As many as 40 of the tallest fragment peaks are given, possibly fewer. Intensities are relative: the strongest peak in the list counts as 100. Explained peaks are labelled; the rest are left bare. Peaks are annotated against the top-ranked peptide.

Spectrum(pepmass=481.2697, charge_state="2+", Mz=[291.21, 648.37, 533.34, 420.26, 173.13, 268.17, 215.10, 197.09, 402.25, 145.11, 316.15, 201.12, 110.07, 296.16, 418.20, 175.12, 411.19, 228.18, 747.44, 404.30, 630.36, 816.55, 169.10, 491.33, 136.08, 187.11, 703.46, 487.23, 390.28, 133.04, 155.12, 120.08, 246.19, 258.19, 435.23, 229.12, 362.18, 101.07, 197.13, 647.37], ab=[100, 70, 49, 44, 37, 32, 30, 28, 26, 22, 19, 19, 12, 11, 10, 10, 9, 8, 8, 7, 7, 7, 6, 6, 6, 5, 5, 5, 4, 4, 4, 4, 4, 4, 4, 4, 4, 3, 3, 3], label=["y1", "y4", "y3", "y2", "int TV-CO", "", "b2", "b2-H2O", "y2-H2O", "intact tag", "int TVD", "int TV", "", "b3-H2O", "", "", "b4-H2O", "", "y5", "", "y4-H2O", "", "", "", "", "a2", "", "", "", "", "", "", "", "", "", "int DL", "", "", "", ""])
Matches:
1. (+42.01)-ATVDLEK(+144.10) (confidence 0.99)
Precursor mass error: -0.1 ppm; Matched intensity: 76%; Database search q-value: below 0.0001; Taxon: Mus musculus; Order not shown by the fragments: A1-T2

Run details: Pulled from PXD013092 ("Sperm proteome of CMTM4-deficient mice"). Sample: Mus musculus. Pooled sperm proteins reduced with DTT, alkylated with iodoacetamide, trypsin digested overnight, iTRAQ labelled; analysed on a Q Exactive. The sample: material: sperm; itraq mix: Cmtm4 knockout and wild type. Enzyme: trypsin. Source instrument: Q Exactive.